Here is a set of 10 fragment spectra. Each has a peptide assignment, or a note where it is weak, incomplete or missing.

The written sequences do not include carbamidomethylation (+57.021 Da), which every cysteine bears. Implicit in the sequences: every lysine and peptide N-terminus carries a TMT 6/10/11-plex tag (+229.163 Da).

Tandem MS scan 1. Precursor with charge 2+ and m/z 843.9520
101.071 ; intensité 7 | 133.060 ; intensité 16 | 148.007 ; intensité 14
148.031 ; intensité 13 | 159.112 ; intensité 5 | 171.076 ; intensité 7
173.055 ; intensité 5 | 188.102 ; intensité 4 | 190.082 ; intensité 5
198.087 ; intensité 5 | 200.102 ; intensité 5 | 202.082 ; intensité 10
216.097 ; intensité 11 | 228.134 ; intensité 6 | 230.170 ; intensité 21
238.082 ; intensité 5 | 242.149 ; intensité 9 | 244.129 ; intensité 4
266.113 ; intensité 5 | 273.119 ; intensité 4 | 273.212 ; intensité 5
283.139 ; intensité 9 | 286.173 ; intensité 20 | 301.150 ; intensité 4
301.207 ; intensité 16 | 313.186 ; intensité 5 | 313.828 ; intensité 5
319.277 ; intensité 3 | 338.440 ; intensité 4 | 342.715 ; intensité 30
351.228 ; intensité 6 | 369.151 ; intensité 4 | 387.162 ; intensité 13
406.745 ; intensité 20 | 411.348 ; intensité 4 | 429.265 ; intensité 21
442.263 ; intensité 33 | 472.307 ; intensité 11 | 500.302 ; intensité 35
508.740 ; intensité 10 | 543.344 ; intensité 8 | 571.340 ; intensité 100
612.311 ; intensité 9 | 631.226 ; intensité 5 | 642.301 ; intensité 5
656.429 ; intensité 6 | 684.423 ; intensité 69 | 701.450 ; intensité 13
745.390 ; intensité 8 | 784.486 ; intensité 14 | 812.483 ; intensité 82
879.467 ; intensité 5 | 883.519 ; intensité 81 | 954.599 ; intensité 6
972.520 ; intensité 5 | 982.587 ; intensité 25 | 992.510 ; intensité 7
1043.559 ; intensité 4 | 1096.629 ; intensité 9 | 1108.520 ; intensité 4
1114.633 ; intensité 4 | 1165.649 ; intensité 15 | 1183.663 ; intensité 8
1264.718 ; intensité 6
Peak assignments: {"y1": 133.060, "y2": 190.082, "b1": 301.207, "b2": 429.265, "b3": 500.302, "b4": 571.340, "b5": 684.423, "b6": 812.483, "b7": 883.519, "b8": 982.587, "b9": 1096.629, "b10": 1183.663, "y2-NH3": 173.055, "y4-H2O": 387.162, "b10-H2O": 1165.649, "b11-H2O": 1264.718, "a1": 273.212, "a3": 472.307, "a4": 543.344, "a5": 656.429, "a6": 784.486, "int. QS-CO": 188.102, "int. QS-H2O": 198.087, "int. QA": 200.102, "int. NS": 202.082, "int. QS": 216.097, "int. VQ": 228.134, "int. LQ": 242.149, "int. QSG": 273.119, "int. VNS-H2O": 283.139, "int. VNS": 301.150, "int. ALQ": 313.186, "imm Q": 101.071, "intact tag": 230.170}
Interpretation: AQAALQAVNSVQSGN
Confidence: very strong, 99%
Could also be: -
Error: -0.3 ppm; Matched intensity: 71%; Backbone bonds with an ion: 12 of 14; Protein's organism: Mus musculus

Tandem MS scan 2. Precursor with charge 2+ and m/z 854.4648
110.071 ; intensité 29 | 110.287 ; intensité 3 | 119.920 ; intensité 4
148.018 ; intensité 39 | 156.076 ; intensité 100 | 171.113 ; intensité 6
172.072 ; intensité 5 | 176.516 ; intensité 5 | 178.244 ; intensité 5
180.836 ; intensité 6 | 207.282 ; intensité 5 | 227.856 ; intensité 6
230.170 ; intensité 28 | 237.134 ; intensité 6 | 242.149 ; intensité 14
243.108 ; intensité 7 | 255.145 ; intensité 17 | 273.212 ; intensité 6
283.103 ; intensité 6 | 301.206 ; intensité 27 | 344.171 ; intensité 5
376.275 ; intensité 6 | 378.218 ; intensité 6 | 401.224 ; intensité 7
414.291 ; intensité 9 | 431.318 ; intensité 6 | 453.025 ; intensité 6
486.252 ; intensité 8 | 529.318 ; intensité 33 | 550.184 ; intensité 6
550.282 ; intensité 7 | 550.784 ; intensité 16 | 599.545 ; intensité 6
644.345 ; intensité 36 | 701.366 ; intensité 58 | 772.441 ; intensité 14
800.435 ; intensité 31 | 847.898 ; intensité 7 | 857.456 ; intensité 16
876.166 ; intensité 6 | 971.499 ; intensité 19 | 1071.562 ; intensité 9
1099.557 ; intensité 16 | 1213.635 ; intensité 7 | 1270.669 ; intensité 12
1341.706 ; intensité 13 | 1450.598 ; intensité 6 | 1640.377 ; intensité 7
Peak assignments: {"y1": 156.076, "y2": 255.145, "b1": 301.206, "b2": 414.291, "b3": 529.318, "b4": 644.345, "b5": 701.366, "b6": 800.435, "b7": 857.456, "b8": 971.499, "b9": 1099.557, "y2-H2O": 237.134, "a1": 273.212, "a6": 772.441, "a9": 1071.562, "int. LG": 171.113, "int. GN": 172.072, "int. QL": 242.149, "int. NQ": 243.108, "imm H": 110.071, "intact tag": 230.170}
Interpretation: ALDDGVGNQLGALVH
Confidence: very strong, 99%
Could also be: -
Error: -0.2 ppm; Matched intensity: 69%; Backbone bonds with an ion: 11 of 14; Protein's organism: Mus musculus

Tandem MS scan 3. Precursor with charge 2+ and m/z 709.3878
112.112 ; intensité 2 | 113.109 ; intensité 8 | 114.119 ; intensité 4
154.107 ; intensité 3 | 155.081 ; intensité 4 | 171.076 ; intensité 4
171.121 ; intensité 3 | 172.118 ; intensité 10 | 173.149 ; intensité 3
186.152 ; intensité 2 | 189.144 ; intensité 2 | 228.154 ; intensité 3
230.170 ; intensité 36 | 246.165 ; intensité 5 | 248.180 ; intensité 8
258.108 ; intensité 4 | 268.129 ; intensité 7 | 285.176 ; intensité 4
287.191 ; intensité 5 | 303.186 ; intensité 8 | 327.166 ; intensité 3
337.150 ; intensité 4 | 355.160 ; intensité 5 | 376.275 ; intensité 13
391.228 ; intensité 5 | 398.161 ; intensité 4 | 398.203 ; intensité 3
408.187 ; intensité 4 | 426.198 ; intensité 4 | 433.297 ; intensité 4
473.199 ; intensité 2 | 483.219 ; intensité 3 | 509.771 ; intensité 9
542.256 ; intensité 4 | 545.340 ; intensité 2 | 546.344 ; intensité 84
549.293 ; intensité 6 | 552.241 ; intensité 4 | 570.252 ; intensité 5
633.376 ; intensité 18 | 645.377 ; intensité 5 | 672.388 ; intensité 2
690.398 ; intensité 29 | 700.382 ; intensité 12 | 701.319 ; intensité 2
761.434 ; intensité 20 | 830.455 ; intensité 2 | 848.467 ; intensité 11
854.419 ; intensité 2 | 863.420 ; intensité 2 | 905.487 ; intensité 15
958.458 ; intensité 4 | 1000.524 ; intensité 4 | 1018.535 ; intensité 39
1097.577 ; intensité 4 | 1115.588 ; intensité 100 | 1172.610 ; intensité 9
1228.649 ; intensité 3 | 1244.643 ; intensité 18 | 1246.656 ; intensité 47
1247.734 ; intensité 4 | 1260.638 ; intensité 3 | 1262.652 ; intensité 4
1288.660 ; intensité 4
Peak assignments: {"y1": 376.275, "y2": 433.297, "y3": 546.344, "y4": 633.376, "y5": 690.398, "y6": 761.434, "y7": 848.467, "y8": 905.487, "y9": 1018.535, "y9++": 509.771, "b1": 287.191, "y5-H2O": 672.388, "y7-H2O": 830.455, "y9-H2O": 1000.524, "b8-H2O": 854.419, "p-H2O++": 700.382, "int. P[Oxidation]G": 171.076, "int. P[Oxidation]GS": 258.108, "int. P[Oxidation]GSAGS": 473.199, "intact tag": 230.170}
Interpretation: GP[Oxidation]P[Oxidation]GSAGSP[Oxidation]GK
Confidence: very weak, 25%
Could also be: -

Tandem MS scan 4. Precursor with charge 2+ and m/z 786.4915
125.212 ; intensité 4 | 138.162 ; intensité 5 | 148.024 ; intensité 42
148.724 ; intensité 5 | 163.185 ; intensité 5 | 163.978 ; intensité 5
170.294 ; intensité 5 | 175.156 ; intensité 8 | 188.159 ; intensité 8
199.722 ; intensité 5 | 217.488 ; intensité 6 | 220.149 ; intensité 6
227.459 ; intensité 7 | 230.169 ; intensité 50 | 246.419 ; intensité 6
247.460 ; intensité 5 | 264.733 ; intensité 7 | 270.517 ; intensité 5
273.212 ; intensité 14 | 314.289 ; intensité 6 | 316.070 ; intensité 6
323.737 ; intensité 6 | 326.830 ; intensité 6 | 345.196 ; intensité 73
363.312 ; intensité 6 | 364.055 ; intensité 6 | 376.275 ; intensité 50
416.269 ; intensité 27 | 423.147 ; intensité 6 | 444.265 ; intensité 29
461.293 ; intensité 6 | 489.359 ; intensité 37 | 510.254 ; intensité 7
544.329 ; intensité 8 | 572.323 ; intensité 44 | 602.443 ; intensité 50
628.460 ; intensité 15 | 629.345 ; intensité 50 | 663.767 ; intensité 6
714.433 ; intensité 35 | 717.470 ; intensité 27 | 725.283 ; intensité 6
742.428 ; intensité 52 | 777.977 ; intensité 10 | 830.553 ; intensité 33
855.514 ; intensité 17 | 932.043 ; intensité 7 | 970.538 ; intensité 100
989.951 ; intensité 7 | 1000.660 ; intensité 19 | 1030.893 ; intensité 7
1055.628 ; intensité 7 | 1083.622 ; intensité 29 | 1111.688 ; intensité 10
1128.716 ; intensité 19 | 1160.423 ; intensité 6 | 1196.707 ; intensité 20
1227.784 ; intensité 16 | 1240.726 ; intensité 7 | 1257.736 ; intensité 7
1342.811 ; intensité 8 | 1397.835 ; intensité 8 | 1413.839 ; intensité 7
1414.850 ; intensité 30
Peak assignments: {"y1": 376.275, "y2": 489.359, "y3": 602.443, "y4": 717.470, "y5": 830.553, "y7": 1000.660, "y8": 1128.716, "y9": 1227.784, "b1": 345.196, "b2": 444.265, "b3": 572.323, "b4": 629.345, "b5": 742.428, "b6": 855.514, "b7": 970.538, "b8": 1083.622, "b9": 1196.707, "y8-NH3": 1111.688, "a2": 416.269, "a3": 544.329, "a5": 714.433, "a8": 1055.628, "p-NH3++": 777.977, "intact tag": 230.169}
Interpretation: N[Deamidated]VQGIIDILK
Confidence: very strong, 99%
Could also be: -
Error: -1.0 ppm; Matched intensity: 71%; Backbone bonds with an ion: 9 of 9; Protein's organism: Mus musculus

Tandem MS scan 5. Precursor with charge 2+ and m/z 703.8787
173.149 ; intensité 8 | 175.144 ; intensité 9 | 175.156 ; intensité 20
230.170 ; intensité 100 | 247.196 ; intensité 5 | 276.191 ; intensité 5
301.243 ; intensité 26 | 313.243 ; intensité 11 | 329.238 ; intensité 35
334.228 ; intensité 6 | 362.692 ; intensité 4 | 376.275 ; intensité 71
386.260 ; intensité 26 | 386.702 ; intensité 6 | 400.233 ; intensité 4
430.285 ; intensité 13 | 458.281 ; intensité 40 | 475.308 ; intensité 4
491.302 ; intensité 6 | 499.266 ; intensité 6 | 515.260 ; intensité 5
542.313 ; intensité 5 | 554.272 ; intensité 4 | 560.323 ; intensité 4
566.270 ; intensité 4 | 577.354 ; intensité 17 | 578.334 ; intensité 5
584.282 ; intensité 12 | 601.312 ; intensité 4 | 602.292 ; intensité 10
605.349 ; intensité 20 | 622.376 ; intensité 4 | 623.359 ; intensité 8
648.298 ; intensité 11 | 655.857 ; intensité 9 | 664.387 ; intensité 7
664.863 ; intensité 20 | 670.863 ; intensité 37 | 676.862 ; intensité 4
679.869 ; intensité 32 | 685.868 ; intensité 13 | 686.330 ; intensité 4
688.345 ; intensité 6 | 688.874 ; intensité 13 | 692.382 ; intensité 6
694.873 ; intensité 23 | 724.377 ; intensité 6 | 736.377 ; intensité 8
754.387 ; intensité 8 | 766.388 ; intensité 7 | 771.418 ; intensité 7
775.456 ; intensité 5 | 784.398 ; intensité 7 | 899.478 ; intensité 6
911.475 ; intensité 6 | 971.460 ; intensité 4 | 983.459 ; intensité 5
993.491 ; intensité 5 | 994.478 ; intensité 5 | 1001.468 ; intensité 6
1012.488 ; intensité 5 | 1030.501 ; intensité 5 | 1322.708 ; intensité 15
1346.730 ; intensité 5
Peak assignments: {"y1": 376.275, "y2": 515.260, "y3": 602.292, "b1": 329.238, "b2": 458.281, "b3": 605.349, "b4": 692.382, "y3-H2O": 584.282, "y5-H2O": 784.398, "a1": 301.243, "a2": 430.285, "a3": 577.354, "a4": 664.387, "p-H2O++": 694.873, "intact tag": 230.170}
Interpretation: VEFSISDK with an aluminium ion in place of three protons (+23.958 Da); the site is not settled
Confidence: strong, 90%
Could also be: -
Protein's organism: Mus musculus

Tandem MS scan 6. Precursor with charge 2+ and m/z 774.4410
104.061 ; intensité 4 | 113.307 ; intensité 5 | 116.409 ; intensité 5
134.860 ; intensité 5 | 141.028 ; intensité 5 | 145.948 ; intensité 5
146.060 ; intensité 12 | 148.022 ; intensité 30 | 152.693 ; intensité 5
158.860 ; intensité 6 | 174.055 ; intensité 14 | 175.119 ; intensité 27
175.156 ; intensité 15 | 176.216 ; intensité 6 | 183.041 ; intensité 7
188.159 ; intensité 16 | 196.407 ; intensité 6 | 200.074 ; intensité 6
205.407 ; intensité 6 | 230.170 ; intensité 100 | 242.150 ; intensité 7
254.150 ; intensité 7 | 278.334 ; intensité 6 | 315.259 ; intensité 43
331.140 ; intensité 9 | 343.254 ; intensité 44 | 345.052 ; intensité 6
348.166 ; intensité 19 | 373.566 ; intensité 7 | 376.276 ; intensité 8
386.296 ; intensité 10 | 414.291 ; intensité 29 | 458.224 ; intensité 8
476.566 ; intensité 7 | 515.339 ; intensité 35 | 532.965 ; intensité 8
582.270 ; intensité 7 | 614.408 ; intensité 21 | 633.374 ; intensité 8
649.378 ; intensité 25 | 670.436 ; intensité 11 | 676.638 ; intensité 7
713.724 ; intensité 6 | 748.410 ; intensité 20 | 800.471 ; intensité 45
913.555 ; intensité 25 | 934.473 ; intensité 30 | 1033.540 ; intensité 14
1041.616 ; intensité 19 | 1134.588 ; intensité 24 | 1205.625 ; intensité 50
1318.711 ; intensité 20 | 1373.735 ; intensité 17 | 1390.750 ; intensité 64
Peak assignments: {"y1": 175.119, "y6": 748.410, "y8": 934.473, "y9": 1033.540, "y10": 1134.588, "y11": 1205.625, "b1": 343.254, "b2": 414.291, "b3": 515.339, "b4": 614.408, "b6": 800.471, "b7": 913.555, "b8": 1041.616, "y2-NH3": 348.166, "a1": 315.259, "a2": 386.296, "int. LQ": 242.150, "intact tag": 230.170}
Interpretation: LATVGELQAAW[Trp->Kynurenin]R
Confidence: strong, 90%
Could also be: -
Error: +0.3 ppm; Matched intensity: 59%; Backbone bonds with an ion: 8 of 11; Protein's organism: Mus musculus

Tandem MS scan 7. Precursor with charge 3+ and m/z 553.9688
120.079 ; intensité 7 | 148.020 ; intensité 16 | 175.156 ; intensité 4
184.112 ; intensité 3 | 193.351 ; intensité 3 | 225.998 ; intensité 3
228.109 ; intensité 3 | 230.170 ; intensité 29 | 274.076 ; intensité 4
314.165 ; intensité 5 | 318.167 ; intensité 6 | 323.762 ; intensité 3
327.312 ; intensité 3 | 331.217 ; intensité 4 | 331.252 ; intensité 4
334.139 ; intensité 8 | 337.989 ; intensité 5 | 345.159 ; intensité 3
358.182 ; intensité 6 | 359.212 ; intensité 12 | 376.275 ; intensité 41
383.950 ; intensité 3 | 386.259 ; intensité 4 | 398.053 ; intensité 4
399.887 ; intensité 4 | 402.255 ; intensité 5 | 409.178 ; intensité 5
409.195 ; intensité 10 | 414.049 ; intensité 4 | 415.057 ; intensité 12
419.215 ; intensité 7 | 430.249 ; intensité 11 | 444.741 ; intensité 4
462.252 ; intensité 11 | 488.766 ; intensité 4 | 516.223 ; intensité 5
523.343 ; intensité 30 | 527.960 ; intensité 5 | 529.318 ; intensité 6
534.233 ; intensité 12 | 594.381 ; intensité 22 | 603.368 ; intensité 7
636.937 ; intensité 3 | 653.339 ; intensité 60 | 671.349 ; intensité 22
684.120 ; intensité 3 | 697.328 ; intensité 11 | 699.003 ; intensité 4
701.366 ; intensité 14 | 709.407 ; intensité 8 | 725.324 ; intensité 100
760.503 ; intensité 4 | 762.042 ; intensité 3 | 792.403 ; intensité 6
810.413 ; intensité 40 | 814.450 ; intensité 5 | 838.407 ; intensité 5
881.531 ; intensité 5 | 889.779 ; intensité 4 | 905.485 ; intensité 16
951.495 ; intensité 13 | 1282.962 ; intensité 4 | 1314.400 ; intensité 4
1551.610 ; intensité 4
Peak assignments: {"y1": 376.275, "y2": 523.343, "y3": 594.381, "y4": 709.407, "b1": 359.212, "b2": 430.249, "b3": 529.318, "b5": 725.324, "b6": 838.407, "b7": 951.495, "a1": 331.217, "a2": 402.255, "a5": 697.328, "a6": 810.413, "int. DAF": 334.139, "imm F": 120.079, "intact tag": 230.170}
Interpretation: EAVGDLLDAFK with an aluminium ion in place of three protons (+23.958 Da); the site is not settled
Confidence: strong, 90%
Could also be: -
Protein's organism: Mus musculus

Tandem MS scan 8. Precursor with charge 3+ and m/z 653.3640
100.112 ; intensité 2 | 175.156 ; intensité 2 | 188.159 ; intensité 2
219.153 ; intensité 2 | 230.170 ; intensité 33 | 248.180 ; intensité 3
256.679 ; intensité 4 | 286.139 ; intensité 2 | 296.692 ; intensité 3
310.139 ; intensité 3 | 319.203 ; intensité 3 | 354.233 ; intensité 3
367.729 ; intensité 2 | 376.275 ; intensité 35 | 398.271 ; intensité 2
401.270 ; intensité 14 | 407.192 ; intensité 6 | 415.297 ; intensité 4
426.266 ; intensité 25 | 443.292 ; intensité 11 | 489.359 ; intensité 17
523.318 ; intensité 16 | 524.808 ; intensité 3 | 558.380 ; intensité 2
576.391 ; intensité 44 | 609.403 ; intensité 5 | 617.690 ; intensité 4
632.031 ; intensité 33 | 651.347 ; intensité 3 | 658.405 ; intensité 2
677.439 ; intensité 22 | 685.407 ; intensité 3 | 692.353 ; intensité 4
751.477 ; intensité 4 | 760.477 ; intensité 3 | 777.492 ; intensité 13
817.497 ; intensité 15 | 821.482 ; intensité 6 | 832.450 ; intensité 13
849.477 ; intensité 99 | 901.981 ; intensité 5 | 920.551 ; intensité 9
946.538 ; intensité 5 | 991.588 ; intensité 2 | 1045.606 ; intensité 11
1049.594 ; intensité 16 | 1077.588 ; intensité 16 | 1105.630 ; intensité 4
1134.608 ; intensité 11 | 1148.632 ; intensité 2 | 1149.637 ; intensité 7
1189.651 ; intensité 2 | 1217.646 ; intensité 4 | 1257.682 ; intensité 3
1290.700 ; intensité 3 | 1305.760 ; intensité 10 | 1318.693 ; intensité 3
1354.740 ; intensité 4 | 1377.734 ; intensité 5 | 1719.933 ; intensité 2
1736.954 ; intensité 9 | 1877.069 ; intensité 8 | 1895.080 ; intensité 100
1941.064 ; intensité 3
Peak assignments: {"y1": 376.275, "y2": 489.359, "y3": 576.391, "y4": 677.439, "b2": 443.292, "b4++": 319.203, "b5++": 367.729, "b6": 849.477, "b8": 1077.588, "b9": 1134.608, "y3-H2O": 558.380, "y5-CH4SO": 760.477, "y6-CH4SO": 817.497, "y7-CH4SO": 946.538, "y8-CH4SO": 1045.606, "y10-CH4SO": 1257.682, "y11-CH4SO": 1354.740, "b2-NH3": 426.266, "b3-NH3": 523.318, "b6-NH3": 832.450, "b10-CH4SO": 1217.646, "b11-CH4SO": 1318.693, "a2": 415.297, "a6": 821.482, "a8": 1049.594, "p-CH4SO+++": 632.031, "int. VEG": 286.139, "int. PPD": 310.139, "int. PPPD": 407.192, "intact tag": 230.170}
Interpretation: GRPPPDVEGM[Oxidation]TSLK
Confidence: very strong, 99%
Could also be: -
Error: -0.3 ppm; Matched intensity: 65%; Backbone bonds with an ion: 10 of 13; Protein's organism: Mus musculus

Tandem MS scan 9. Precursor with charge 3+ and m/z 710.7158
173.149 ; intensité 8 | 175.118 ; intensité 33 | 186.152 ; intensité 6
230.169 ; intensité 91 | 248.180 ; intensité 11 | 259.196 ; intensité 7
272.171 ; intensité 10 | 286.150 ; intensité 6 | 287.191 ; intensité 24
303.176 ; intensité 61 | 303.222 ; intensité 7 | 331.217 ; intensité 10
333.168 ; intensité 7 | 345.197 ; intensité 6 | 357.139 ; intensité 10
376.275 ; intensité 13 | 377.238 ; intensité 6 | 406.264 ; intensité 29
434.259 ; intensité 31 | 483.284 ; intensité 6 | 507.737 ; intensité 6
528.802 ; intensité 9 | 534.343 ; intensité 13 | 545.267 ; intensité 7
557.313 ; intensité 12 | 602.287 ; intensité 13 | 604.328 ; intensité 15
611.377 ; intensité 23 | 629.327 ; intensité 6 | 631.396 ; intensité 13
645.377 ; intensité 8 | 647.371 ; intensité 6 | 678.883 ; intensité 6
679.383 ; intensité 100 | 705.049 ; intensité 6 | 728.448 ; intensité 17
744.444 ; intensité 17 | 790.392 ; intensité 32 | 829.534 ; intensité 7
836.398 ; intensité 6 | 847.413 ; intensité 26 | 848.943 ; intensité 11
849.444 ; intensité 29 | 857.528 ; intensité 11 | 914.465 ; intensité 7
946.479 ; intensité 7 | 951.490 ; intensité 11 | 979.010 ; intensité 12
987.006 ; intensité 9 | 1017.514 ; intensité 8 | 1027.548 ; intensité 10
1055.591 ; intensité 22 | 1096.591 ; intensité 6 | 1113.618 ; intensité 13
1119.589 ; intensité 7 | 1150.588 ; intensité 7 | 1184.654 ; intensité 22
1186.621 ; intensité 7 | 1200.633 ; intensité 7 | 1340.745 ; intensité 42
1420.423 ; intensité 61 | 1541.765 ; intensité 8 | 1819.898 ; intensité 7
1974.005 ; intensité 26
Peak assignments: {"y1": 175.118, "y5": 545.267, "y6": 602.287, "y8++": 528.802, "y9": 1113.618, "y9++": 557.313, "y10": 1184.654, "y12": 1340.745, "y16++": 848.943, "b1": 287.191, "b2": 434.259, "b4": 604.328, "b6": 790.392, "b7": 847.413, "b8": 946.479, "b9": 1017.514, "y2-H2O": 286.150, "y9-NH3": 1096.591, "a1": 259.196, "a2": 406.264, "int. P[Oxidation]GAD": 357.139, "intact tag": 230.169}
Interpretation: GFP[Oxidation]GADGVAGPKGPSGER
Confidence: moderate, 75%
Could also be: -

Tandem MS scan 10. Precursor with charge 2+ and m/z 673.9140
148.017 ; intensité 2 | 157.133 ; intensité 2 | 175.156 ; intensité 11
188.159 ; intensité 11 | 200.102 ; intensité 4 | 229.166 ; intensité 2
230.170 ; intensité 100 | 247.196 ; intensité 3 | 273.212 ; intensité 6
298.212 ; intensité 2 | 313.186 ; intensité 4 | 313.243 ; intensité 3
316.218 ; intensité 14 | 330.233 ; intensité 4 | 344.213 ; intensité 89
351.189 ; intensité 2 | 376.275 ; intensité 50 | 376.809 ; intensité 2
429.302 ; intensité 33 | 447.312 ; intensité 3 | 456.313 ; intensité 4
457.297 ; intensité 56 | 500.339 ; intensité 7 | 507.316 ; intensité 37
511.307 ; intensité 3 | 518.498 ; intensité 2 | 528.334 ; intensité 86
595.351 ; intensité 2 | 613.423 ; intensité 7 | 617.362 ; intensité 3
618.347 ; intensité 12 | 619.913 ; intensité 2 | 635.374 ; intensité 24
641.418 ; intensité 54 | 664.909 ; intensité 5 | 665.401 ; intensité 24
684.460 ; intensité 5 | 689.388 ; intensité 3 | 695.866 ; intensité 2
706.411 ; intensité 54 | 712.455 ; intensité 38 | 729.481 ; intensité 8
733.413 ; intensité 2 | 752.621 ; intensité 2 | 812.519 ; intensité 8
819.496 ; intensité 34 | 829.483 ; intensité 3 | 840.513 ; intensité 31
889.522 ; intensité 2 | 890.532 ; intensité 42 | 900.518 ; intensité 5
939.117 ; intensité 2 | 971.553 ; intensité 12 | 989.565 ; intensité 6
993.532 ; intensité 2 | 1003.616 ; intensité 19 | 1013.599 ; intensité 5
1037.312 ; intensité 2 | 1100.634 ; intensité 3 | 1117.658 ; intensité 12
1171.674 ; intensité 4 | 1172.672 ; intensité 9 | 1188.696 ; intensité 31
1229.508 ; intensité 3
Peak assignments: {"y1": 376.275, "y2": 507.316, "y3": 635.374, "y4": 706.411, "y5": 819.496, "y6": 890.532, "y7": 1003.616, "b1": 344.213, "b2": 457.297, "b3": 528.334, "b4": 641.418, "b5": 712.455, "b6": 840.513, "b7": 971.553, "y3-H2O": 617.362, "y3-NH3": 618.347, "y4-NH3": 689.388, "b3-NH3": 511.307, "a1": 316.218, "a2": 429.302, "a3": 500.339, "a4": 613.423, "a5": 684.460, "a6": 812.519, "p-H2O++": 664.909, "p-NH3++": 665.401, "int. AQ": 200.102, "int. IAL": 298.212, "int. LAQ": 313.186, "intact tag": 230.170}
Interpretation: NIALAQMK
Confidence: very strong, 99%
Could also be: -
Error: -1.7 ppm; Matched intensity: 84%; Backbone bonds with an ion: 7 of 7; Protein's organism: Mus musculus

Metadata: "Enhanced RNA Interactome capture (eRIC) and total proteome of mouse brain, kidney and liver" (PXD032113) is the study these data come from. This one is from Mus musculus. Proteolysis: trypsin. Instrument = Orbitrap Fusion Lumos.